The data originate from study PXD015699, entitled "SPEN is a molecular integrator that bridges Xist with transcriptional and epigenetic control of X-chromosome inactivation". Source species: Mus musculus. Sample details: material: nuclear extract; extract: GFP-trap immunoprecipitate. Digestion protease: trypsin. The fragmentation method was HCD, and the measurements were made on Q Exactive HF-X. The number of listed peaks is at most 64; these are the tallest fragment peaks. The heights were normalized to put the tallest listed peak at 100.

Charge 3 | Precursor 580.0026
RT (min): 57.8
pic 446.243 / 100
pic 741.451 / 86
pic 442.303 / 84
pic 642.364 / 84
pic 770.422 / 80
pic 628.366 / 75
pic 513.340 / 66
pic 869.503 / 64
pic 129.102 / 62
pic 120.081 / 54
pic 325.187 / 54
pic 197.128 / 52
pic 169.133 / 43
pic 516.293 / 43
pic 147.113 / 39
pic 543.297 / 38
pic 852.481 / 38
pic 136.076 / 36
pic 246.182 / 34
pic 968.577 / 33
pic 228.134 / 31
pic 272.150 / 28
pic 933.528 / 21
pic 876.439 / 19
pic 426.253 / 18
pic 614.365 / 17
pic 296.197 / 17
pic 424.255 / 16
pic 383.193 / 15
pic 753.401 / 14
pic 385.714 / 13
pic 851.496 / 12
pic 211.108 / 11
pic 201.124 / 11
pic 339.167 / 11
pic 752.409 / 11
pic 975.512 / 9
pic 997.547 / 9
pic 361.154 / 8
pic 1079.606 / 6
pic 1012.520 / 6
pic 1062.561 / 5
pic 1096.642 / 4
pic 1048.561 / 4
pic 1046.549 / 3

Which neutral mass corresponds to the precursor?
It is 1736.986 Da, since (m/z − 1.00728) × 3 gives that value.

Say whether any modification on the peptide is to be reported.
No, there is none to report.

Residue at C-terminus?
Lysine (K)

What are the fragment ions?
y1 +K (147.113), y2 +V (246.182), y4 +PV (442.303), y5 +A (513.340), y6 +D (628.366), y7 +L (741.451), y9 +VQ (968.577), y10 +Q (1096.642), b4 (446.243), b5 +P (543.297), b5^2 (272.150), b6 +V (642.364), b7 +Q (770.422), b7^2 (385.714), b9 +VQ (997.547), y1-H2O (129.102), y8-H2O^2 (426.253), y10-NH3 (1079.606), b7-H2O (752.409), b7-NH3 (753.401), a6 (614.365), precursor^2 (869.503), int(VP-CO) (169.133), int(VP) (197.128), int(VQ) (228.134), int(VPV) (296.197), int(PVQ) (325.187), int(DAPV) (383.193), int(VPVQ) (424.255)

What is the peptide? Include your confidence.
KSMVPVQVQLDAPVVK
Confidence in the match: almost certain, 99%

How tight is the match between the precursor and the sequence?
The calculated m/z is 580.0026, so the error is +0.1 ppm.

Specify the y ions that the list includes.
y1, y2, y4, y5, y6, y7, y9 and y10.

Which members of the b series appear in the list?
b4, b5, b6, b7 and b9.